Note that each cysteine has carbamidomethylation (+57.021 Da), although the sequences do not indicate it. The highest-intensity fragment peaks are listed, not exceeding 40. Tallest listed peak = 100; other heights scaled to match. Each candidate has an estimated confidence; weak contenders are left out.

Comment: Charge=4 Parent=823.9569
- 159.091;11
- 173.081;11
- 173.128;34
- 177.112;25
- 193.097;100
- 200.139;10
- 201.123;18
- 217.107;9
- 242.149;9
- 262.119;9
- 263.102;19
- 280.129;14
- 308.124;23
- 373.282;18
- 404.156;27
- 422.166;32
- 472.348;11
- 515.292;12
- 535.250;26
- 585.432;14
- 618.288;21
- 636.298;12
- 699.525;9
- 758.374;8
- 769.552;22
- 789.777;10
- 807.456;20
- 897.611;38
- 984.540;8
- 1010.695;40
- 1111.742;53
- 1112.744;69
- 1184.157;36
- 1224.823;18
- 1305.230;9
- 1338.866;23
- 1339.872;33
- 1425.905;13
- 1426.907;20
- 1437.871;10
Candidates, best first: {"TVEQNIQLPAALLSRFDLLWLIQDKPDR": "60%"}
Neutral mass: 3291.798 Da
Identified fragments:
mz,ion
515.292,y4
758.374,y6
984.540,y8
1184.157,y20 2+
789.777,y20 3+
201.123,b2
173.128,a2
159.091,imm W

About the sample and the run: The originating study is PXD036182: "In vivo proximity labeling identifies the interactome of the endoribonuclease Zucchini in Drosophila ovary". The analysed material came from Drosophila melanogaster. Conditions of this sample: material: ovary; extract: streptavidin-enriched biotinylated peptides. The proteins were cleaved with trypsin. Instrument: Orbitrap Eclipse; fragmentation: HCD.